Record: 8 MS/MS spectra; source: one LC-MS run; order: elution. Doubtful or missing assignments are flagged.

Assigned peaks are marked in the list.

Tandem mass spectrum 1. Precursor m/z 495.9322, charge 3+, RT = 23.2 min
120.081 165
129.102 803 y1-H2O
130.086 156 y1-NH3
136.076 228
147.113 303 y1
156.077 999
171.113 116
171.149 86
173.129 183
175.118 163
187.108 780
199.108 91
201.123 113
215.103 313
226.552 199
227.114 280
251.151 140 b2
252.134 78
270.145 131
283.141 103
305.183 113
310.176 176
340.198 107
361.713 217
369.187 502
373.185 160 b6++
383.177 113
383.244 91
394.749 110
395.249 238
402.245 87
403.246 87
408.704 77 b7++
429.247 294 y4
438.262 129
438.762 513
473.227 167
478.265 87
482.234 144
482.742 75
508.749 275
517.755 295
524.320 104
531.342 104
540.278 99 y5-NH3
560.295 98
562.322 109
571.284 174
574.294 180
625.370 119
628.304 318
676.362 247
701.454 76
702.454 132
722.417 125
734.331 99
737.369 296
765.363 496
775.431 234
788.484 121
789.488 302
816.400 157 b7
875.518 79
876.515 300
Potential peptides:
#1 LHIHEDAIQPGQK (0.80)

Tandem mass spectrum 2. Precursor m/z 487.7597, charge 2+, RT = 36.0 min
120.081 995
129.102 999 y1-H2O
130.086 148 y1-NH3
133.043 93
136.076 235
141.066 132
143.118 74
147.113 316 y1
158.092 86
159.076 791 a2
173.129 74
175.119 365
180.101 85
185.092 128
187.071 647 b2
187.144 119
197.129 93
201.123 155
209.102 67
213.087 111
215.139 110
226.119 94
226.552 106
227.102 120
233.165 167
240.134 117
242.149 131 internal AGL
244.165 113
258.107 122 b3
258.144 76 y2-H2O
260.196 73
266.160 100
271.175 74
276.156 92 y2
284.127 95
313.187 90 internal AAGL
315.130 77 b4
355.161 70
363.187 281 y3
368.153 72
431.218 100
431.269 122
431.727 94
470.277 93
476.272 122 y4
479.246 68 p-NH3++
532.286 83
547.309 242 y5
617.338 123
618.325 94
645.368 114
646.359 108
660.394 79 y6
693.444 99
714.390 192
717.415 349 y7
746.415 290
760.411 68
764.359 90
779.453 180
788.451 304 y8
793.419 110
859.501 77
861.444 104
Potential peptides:
#1 DAAGLAISEK (0.99)

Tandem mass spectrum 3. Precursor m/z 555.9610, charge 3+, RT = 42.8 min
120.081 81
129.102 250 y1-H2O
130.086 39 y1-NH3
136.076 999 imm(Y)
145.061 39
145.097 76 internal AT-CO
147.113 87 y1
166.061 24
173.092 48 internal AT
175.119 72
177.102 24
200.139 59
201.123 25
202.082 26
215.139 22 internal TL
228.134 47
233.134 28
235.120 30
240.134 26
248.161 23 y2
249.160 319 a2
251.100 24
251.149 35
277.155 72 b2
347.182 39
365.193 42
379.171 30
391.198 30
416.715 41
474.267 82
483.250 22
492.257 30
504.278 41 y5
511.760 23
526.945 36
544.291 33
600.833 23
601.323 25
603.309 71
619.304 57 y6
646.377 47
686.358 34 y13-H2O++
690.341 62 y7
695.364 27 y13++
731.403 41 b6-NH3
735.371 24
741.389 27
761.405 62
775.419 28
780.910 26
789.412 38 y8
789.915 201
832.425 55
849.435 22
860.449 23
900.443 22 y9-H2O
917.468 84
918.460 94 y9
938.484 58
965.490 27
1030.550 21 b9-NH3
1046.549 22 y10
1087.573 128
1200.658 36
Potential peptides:
#1 YLETLKEVAN(+0.98)GQATK (0.98)

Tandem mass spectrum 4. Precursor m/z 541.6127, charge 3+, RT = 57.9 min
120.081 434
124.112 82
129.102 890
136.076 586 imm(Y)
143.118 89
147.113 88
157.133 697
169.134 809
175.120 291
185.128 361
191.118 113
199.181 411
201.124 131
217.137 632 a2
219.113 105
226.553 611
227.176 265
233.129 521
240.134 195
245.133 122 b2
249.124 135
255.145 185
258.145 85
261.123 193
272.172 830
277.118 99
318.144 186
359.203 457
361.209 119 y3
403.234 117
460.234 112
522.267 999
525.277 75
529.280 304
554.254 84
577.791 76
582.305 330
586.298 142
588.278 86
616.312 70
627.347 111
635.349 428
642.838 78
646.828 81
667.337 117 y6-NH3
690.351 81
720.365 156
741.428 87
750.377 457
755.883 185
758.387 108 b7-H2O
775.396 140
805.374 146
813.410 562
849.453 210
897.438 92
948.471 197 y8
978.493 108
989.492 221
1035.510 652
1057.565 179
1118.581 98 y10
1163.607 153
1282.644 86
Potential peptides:
#1 IMPYGITYSHVKVD (0.50)

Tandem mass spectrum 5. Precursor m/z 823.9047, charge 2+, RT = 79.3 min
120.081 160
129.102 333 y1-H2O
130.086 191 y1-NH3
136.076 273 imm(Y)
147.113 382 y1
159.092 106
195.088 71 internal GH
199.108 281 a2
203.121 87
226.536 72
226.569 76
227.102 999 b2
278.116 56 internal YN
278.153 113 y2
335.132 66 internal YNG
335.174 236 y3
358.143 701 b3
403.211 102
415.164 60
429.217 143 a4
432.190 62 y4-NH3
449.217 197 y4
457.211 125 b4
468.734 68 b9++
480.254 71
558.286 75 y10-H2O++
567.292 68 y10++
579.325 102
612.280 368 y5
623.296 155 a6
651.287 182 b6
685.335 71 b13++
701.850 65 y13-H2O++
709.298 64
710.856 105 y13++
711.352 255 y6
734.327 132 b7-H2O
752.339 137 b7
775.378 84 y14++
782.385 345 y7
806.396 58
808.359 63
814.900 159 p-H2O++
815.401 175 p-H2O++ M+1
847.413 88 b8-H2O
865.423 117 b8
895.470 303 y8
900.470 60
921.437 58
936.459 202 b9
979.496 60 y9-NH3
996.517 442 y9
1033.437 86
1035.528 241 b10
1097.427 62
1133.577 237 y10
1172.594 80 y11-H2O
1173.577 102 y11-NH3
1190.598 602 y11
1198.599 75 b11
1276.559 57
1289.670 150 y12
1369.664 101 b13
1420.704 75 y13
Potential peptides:
#1 PEMVGHTIAVYNGMK (0.99)

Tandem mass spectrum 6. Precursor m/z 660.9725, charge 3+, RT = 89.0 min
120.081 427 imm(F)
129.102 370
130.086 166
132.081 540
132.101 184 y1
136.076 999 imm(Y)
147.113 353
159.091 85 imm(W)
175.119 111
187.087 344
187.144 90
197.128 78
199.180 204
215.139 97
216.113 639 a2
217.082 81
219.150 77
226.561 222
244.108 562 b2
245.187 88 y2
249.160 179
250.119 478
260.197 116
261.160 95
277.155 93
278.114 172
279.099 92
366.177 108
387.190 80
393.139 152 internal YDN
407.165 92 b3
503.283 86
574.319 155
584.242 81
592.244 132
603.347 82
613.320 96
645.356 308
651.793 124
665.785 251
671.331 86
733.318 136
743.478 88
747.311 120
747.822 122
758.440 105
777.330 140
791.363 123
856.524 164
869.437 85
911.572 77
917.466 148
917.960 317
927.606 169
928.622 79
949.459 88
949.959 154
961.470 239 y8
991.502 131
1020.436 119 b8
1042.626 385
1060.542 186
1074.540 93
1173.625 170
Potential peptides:
#1 GWYDNPMRPGHDFYIL (0.45)

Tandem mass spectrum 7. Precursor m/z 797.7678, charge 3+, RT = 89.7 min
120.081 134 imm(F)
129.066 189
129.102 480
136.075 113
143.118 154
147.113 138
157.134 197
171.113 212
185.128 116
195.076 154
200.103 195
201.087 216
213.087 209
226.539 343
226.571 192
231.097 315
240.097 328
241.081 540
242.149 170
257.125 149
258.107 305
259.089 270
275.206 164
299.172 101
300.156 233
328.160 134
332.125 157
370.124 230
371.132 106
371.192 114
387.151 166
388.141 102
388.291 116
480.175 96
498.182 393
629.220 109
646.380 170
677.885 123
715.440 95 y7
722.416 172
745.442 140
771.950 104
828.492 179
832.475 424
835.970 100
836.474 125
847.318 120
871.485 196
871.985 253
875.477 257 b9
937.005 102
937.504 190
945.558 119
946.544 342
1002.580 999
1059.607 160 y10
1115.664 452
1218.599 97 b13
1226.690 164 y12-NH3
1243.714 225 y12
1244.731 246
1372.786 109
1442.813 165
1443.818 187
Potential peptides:
#1 KVDAFVSAGNTGALLAC(+57.02)ATLVVGR as its M+1 isotope (0.60)

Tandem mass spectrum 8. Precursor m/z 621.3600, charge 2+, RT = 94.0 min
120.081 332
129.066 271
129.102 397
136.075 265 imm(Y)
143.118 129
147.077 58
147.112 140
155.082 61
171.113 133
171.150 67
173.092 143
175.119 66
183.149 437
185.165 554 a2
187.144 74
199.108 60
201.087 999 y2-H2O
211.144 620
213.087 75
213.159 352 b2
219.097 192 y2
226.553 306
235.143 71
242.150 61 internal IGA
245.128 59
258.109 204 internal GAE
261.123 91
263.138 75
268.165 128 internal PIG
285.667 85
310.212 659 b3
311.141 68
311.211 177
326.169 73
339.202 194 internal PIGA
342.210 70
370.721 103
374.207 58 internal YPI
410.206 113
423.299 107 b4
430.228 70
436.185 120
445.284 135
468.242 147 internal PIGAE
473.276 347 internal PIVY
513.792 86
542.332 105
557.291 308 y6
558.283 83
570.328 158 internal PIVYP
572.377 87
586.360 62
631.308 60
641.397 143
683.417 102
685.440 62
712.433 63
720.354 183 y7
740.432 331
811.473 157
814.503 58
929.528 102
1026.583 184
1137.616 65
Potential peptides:
#1 IVPIVYPIGAEA (0.99)

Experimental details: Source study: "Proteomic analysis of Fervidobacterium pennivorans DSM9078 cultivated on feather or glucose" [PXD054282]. This one is from Fervidobacterium pennivorans DSM 9078. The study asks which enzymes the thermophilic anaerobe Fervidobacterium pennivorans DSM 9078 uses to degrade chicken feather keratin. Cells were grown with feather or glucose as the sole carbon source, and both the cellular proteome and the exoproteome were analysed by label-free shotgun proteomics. Sample details: strain: DSM 9078; genome: CP003260. The protease here was trypsin. The data come from Orbitrap Exploris 480.